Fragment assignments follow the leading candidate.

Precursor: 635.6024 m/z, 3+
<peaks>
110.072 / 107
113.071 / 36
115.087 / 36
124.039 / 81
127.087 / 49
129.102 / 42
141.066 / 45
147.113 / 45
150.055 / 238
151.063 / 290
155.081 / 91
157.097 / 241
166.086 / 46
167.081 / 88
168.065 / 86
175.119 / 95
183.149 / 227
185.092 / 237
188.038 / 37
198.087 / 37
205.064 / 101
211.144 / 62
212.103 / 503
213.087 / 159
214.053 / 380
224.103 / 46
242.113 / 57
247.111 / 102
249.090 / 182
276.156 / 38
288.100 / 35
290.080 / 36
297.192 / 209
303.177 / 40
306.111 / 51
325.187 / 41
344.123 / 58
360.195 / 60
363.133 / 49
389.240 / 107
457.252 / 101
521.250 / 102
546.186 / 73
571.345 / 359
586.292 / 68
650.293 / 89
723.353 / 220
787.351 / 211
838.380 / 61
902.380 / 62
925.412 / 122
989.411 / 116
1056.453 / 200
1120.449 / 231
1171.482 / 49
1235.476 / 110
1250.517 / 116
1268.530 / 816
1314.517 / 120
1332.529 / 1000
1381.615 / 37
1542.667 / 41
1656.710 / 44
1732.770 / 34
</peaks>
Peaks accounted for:
1332.529	y11+
1268.530	y11-CH4SO+
212.103	internal GGP
185.092	b2-CH4SO+
1120.449	y9+
723.353	y6-CH4SO+
787.351	y6+
1056.453	y9-CH4SO+
249.090	b2+
925.412	y8-CH4SO+
1314.517	y11-H2O+
989.411	y8+
1235.476	y10+
110.072	immonium H
521.250	y4+
457.252	y4-CH4SO+
175.119	y1+
650.293	y5+
546.186	internal PDMSD
586.292	y5-CH4SO+
902.380	y7+
838.380	y7-CH4SO+
242.113	b3-CH4SO+
306.111	b3+
1171.482	y10-CH4SO+
363.133	b4+
1656.710	y15+
1542.667	y13+
325.187	internal GGPL
303.177	y2+
1381.615	y12-CH4SO+
288.100	b3-H2O+
Peptide candidates: {"TM(ox)GGPLPDMSDHEAM(ox)QR": "99%"}
PTMs: oxidation on M2 and oxidation on M15 | Share of listed intensity explained: 60% | Cleavages seen: 13 of 16 | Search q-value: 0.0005 | From protein: Mitochondrial import receptor subunit TOM20 homolog (LOC118276916, A0A2H1WSJ2) | Location: 56-72 | Observed mass: 1903.785 Da | Order not shown by the fragments: T1-M2, P5-L6, A14-M15

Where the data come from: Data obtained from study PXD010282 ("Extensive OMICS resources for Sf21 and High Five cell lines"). Species listed for the study: Spodoptera frugiperda and Trichoplusia ni. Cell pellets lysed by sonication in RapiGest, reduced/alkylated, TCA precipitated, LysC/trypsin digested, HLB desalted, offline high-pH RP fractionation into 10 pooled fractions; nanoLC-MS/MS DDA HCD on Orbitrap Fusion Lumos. Sample conditions: strain: Sf21; material: cells; extract: tryptic peptides, high pH reversed-phase prefractionated; method: MaxQuant Andromeda peak list, HCD FTMS. Proteins were proteolysed with trypsin. Multiply charged fragments may be listed at their singly charged m/z, since the data were charge-deconvoluted.